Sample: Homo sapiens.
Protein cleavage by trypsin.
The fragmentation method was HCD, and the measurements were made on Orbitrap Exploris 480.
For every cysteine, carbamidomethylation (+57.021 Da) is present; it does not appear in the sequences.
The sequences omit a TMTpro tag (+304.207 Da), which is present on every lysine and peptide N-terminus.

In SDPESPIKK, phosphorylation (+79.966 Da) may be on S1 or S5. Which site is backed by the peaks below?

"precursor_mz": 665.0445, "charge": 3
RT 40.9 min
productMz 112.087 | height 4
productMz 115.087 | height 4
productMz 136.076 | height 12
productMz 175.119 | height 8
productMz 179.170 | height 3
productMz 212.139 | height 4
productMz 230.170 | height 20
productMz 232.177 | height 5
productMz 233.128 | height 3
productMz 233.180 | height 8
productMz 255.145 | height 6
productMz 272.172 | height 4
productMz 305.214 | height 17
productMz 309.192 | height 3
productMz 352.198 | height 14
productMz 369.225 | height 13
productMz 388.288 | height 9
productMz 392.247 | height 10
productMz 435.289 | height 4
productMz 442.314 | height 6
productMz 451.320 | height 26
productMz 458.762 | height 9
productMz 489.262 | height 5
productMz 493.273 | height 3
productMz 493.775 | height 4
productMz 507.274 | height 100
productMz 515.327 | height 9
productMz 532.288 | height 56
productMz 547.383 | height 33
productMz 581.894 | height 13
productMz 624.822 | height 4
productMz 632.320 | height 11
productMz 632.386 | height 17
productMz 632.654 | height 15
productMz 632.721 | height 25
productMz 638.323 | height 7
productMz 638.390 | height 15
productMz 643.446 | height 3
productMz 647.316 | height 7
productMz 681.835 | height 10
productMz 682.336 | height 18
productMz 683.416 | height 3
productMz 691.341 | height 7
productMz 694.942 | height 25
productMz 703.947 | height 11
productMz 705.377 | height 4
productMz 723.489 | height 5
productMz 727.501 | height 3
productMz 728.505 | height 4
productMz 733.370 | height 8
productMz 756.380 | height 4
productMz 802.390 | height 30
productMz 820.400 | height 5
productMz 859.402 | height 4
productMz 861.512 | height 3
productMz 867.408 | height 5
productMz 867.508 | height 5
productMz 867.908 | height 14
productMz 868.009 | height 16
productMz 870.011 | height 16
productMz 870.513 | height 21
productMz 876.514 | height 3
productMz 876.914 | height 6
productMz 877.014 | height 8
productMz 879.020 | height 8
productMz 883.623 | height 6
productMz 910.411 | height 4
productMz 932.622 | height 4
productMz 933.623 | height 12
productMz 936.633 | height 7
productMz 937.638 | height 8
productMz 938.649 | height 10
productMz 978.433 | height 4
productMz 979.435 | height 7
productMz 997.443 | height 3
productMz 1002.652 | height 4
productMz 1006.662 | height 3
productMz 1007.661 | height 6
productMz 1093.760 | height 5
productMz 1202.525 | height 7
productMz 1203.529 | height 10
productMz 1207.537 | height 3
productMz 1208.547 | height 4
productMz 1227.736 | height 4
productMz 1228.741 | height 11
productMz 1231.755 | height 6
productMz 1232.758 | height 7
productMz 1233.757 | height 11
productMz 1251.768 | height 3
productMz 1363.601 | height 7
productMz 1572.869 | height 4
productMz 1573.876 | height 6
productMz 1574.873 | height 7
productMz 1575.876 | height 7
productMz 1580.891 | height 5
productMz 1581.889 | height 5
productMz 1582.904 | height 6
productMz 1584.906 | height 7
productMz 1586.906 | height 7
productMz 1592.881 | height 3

The fragment evidence, b1 at 392.247, b2 at 507.274 and b4 at 733.370, agrees with S5 but not with S1. The site is S5, and the peptide is written SDPES[Phospho]PIKK.

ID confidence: confident
Peak assignments: b2 at 507.274, y4(2+) at 547.383, b5-H3PO4 at 802.390, y1 at 451.320, parent-H3PO4(3+) iso1 at 632.721, y7-H3PO4(2+) at 694.942, whole tag at 305.214, parent-H3PO4(3+) at 632.386, y5-H3PO4(2+) at 581.894, b1 at 392.247, b4 at 733.370, y2(2+) at 442.314, y2 at 883.623, y4 at 1093.760, b2-H2O at 489.262, a4 at 705.377, internal-PIK at 643.446